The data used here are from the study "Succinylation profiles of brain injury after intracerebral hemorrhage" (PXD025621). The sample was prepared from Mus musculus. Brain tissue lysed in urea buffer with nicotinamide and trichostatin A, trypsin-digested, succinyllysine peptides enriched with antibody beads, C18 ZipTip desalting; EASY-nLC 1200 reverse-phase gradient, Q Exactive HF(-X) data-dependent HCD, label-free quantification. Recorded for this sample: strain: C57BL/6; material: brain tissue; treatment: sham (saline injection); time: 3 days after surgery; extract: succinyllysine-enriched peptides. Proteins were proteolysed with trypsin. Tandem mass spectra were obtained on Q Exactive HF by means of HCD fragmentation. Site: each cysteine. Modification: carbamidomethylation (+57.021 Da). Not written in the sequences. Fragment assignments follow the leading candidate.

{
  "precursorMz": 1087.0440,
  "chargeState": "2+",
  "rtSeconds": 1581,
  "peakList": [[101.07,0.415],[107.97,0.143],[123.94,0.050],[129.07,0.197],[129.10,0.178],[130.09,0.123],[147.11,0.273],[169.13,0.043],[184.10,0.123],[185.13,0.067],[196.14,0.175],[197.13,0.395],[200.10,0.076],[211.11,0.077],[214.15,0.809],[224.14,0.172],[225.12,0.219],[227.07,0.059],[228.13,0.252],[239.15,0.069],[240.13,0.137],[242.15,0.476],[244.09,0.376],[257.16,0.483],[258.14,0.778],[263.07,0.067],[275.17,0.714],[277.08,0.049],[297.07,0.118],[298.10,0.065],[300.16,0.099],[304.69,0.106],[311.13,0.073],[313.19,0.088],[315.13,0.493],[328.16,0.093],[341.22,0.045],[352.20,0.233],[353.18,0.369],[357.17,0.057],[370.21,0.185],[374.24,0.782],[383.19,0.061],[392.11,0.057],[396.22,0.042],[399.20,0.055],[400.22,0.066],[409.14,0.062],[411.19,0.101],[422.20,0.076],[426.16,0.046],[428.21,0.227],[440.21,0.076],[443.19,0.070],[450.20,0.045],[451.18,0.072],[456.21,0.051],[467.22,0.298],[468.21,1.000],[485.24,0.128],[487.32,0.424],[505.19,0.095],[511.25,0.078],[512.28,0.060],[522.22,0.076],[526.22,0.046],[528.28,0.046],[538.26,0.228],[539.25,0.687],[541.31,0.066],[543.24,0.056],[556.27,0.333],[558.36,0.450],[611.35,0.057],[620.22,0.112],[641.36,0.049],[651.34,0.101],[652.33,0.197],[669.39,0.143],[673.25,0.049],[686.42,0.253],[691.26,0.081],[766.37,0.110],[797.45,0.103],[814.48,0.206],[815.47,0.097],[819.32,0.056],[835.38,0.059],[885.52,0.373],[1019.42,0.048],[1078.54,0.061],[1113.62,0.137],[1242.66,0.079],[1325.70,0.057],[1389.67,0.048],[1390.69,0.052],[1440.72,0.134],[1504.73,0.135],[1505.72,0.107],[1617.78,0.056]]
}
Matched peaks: 101.07 (a1), 129.10 (y1-H2O), 130.09 (y1-NH3), 147.11 (y1), 185.13 (int. AI), 200.10 (int. AQ), 214.15 (a2), 224.14 (b2-H2O), 225.12 (b2-NH3), 228.13 (int. VQ), 242.15 (b2), 244.09 (int. QD), 257.16 (y2-H2O), 258.14 (y2-NH3), 263.07 (int. DM[+15.9949]), 275.17 (y2), 277.08 (int. M[+15.9949]E), 300.16 (int. K[+100.0160]A), 313.19 (int. QAL), 315.13 (int. QDA), 328.16 (int. AQQ), 341.22 (int. LVQ), 352.20 (b3-H2O), 353.18 (b3-NH3), 357.17 (int. IQD), 370.21 (b3), 374.24 (y3), 392.11 (int. DM[+15.9949]E), 399.20 (int. AQQA), 428.21 (int. K[+100.0160]AQ), 467.22 (b4-H2O), 468.21 (b4-NH3), 485.24 (b4), 487.32 (y4), 505.19 (int. M[+15.9949]EK[+100.0160]), 528.28 (a5), 538.26 (b5-H2O), 539.25 (b5-NH3), 556.27 (b5), 558.36 (y5), 620.22 (int. DM[+15.9949]EK[+100.0160]), 651.34 (b6-H2O), 652.33 (b6-NH3), 669.39 (y6-NH3), 686.42 (y6), 766.37 (b7-H2O), 797.45 (y7-NH3), 814.48 (y7), 835.38 (b14-NH3++), 885.52 (y8), 1078.54 (precursor-NH3++), 1113.62 (y9), 1242.66 (y10), 1325.70 (y11-CH4SO), 1440.72 (y12-CH4SO), 1504.73 (y12)
Rank 1: QIQDAIDM[+15.9949]EK[+100.0160]AQQALVQK
Chance of being right: 99%
PTMs: oxidation on M8 and succinylation on K10 | Formula: C91H153N25O34S | Calculated monoisotopic mass: 2172.0732 Da | Bond coverage: 15 of 17 | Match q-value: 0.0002 | Protein: ATP synthase peripheral stalk subunit b, mitochondrial (Atp5pb, Q9CQQ7) | Location: 145-162 | Species: Mus musculus | Precursor neutral mass: 2172.073 Da | Order not shown by the fragments: Q1-I2, D7-M8